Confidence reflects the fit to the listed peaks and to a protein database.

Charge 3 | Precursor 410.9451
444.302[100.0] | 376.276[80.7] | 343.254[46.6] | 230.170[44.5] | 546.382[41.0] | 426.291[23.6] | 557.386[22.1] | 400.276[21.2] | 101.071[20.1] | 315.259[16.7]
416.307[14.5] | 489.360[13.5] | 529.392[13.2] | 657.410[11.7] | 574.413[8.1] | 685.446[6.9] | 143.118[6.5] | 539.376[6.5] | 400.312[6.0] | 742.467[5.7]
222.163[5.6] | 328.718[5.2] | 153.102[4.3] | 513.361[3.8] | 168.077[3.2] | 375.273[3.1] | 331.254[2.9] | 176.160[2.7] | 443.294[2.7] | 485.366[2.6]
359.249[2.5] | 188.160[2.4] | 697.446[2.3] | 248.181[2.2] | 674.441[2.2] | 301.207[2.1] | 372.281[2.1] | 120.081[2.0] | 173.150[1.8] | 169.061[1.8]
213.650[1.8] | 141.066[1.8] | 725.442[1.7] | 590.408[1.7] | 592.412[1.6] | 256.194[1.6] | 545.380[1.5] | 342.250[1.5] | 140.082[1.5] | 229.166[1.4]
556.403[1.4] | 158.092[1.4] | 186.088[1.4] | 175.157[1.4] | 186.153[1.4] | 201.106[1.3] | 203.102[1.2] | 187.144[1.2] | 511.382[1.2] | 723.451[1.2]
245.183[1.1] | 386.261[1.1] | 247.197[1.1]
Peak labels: 376.276 [y1], 489.360 [y2], 245.183 [y2++], 546.382 [y3], 674.441 [y4], 343.254 [b1], 444.302 [b2], 557.386 [b3], 685.446 [b4], 742.467 [b5], 359.249 [y1-NH3], 657.410 [y4-NH3], 426.291 [b2-H2O], 539.376 [b3-H2O], 725.442 [b5-NH3], 315.259 [a1], 416.307 [a2], 529.392 [a3], 158.092 [internal QG-CO], 186.088 [internal QG], 101.071 [Q immonium], 230.170 [whole tag]
Ranked matches:
  [TMT6plex]-LTIQGLK[TMT6plex], probability 99%
PTMs: a TMT 6/10/11-plex tag on the N-terminus and a TMT 6/10/11-plex tag on K7
Molecular formula: C51[13C]8H105N11[15N]2O14
Error: +1.8 ppm
Cleavages seen: 6 of 6
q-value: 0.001
Protein's organism: Mus musculus
Measured neutral mass: 1229.813 Da
Residues whose order the peaks leave open: none

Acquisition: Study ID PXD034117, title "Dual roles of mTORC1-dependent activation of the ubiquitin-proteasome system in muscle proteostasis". In terms of species, the sample is from Mus musculus. Recorded for this sample: material: skeletal muscle. Proteolysis was carried out with trypsin. Note that the instrument was Q Exactive HF.